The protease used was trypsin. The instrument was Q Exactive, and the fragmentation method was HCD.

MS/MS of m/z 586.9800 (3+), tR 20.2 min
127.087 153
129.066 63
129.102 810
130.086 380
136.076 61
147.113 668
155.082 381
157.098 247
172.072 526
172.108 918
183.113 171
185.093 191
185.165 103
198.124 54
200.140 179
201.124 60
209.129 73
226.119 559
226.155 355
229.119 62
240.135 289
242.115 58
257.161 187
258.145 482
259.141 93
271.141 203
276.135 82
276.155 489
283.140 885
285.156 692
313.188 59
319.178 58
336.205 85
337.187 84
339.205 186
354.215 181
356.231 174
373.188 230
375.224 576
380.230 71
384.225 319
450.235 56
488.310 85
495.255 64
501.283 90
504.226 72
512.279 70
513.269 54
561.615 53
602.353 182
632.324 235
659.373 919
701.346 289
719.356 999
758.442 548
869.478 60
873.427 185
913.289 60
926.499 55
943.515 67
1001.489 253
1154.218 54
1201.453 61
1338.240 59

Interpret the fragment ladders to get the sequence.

At charge 3+, a precursor m/z of 586.9800 gives a neutral mass of 1757.918 Da.

y ions read from the C-terminal end; the starting point is water plus a proton (19.018):
y1 147.113: +128.095 = K
y2 276.155: +129.042 = E
y3 375.224: +99.069 = V
y4 488.310: +113.086 = L/I
y5 602.353: +114.043 = N
y6 659.373: +57.020 = G
y7 758.442: +99.069 = V
y9 943.515: +185.073 = a gap that may be A + N, or G + Q (this step gives no order)
Taking the last y ion from MH+ leaves 815.41 = a stretch of undetermined residues

Here is the b series, read from the N-terminus and starting from a proton (1.007):
b2 226.155: +225.148 = a gap that may be K + P (this step gives no order)
b3 354.215: +128.060 = Q
b4 501.283: +147.068 = F
b5 632.324: +131.041 = M
b6 719.356: +87.032 = S
b8 873.427: +154.071 = a gap that may be G + P (this step gives no order)
b9 1001.489: +128.062 = Q

Given the precursor mass, the b ion at 719.356 and the y ion at 943.515 break bonds that are 97.06 apart: P
Given the precursor mass, the b ion at 873.427 and the y ion at 943.515 break bonds that are 57.01 apart: G

Combined: <gap 225.148>QFMSPGQVGNLVEK. These steps give only the mass of each gap. L = Leu or Ile.

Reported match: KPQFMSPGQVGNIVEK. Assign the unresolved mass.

The gap of 225.148 is KP, calculated 225.148.
The peptide's calculated mass is 1757.913 Da.

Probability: 0.99
Assigned peaks:
- PG-CO internal, 127.087
- y1-H2O, 129.102
- y1-NH3, 130.086
- y1, 147.113
- PG internal, 155.082
- VG internal, 157.098
- GN internal, 172.072
- SP internal, 185.093
- PQ-CO internal, 198.124
- VE-CO internal, 201.124
- b2-NH3, 209.129
- PQ internal, 226.119
- b2, 226.155
- VE internal, 229.119
- SPG internal, 242.115
- y2-H2O, 258.145
- VGN internal, 271.141
- QF internal, 276.135
- y2, 276.155
- PGQ internal, 283.140
- GQV internal, 285.156
- b3-H2O, 336.205
- b3-NH3, 337.187
- b3, 354.215
- PQF internal, 373.188
- y3, 375.224
- VGNI internal, 384.225
- y4, 488.310
- b4, 501.283
- PQFM internal, 504.226
- y10-NH3(2+), 512.279
- y5, 602.353
- b5, 632.324
- y6, 659.373
- b6-H2O, 701.346
- b6, 719.356
- y7, 758.442
- y8-NH3, 869.478
- b8, 873.427
- y9-NH3, 926.499
- y9, 943.515
- b9, 1001.489